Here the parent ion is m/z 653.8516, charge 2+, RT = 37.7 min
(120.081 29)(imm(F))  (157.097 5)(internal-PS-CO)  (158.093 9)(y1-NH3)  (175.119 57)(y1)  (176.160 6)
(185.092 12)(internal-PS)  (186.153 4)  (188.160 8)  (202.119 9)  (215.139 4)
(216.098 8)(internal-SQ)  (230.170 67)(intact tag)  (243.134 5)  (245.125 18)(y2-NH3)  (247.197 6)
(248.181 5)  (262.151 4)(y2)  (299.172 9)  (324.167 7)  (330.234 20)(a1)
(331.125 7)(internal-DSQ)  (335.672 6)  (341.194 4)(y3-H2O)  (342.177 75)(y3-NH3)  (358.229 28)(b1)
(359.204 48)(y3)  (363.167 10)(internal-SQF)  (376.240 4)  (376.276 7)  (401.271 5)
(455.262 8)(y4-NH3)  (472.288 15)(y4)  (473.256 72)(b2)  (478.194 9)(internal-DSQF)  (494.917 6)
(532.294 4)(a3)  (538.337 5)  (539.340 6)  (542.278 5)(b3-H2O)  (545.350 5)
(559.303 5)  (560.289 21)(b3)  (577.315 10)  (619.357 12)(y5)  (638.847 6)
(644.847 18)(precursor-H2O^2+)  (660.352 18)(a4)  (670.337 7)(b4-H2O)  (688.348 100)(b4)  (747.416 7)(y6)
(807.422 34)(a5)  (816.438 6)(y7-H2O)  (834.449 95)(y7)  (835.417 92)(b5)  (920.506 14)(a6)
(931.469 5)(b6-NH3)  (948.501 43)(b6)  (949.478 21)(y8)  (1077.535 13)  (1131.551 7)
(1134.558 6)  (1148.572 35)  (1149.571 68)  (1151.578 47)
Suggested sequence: (+229.16)-QDSQFLPSR 99%
Modifications: a TMT 6/10/11-plex tag on the N-terminus | Formula: C54[13C]4H92N15[15N]O18 | Mass error: +0.5 ppm | Matched intensity: 77% | Bonds covered: 8 of 8 | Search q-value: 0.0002 | Neutral mass: 1305.689 Da | Order not fixed by the main ion series: none

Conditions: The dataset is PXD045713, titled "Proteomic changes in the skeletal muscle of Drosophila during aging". Sample organism: Drosophila melanogaster. Conditions of this sample: run type: fraction series; strain: w1118; material: thorax (skeletal muscle), male; mixed conditions: age 1 week and 8 weeks; fraction: 11. Digested with trypsin. The measurements used Orbitrap Fusion as the mass spectrometer and HCD for fragmentation.